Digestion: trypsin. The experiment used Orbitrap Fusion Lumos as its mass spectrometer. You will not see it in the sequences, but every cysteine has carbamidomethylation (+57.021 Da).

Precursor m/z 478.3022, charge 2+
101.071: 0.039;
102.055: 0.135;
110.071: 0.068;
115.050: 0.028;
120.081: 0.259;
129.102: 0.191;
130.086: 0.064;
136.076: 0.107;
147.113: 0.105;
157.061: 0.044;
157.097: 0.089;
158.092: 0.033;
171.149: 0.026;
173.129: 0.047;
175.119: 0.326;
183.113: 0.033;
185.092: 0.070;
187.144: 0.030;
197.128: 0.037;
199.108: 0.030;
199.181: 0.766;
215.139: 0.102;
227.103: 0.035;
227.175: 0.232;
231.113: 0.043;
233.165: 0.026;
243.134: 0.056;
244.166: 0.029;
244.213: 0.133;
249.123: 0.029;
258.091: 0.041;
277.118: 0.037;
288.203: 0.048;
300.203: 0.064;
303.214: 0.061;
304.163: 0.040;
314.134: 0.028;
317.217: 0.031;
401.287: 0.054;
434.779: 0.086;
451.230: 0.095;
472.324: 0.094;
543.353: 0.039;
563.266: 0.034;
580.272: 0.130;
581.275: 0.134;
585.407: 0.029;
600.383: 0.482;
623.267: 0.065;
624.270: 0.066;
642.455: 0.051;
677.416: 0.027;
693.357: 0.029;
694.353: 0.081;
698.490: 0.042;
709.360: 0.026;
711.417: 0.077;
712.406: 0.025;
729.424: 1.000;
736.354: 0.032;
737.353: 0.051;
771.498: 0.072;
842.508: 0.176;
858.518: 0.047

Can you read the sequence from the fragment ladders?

The precursor at m/z 478.3022 with charge 2+ has a neutral mass of 954.590 Da.

Beginning at water plus a proton (19.018), read the y ions from the C-terminus:
y1 175.119: +156.101 = R
y2 288.203: +113.084 = L/I
y3 401.287: +113.084 = L/I
y4 472.324: +71.037 = A
y? 600.383: +128.059 = tentatively Q, or A + G, order unknown
y? 729.424: +129.041 = E
y? 842.508: +113.084 = L/I
Gap between the last y ion and the whole peptide (MH+): 113.09 = L/I

Sequence with mass gaps: LLE<gap 128.059>ALLR. Mass does not tell L from I, so L stands for either.

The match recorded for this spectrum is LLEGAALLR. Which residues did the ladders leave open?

The gap of 128.059 is GA, calculated 128.059.
Peptide mass: 954.586 Da (calculated).

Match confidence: confident, 99%
Peak assignments:
m/z 102.055: immonium E
m/z 158.092: y1-NH3
m/z 175.119: y1
m/z 199.181: a2
m/z 215.139: int LE-CO
m/z 227.175: b2
m/z 243.134: int LE
m/z 288.203: y2
m/z 401.287: y3
m/z 472.324: y4
m/z 600.383: y6
m/z 711.417: y7-H2O
m/z 712.406: y7-NH3
m/z 729.424: y7
m/z 842.508: y8
Looks chimeric with: KYDTDLLEFER, 3+, precursor 476.91. Ions: y2 304.163, y3 451.230, y4 580.272, b5 623.267, y5 693.357, b6 736.354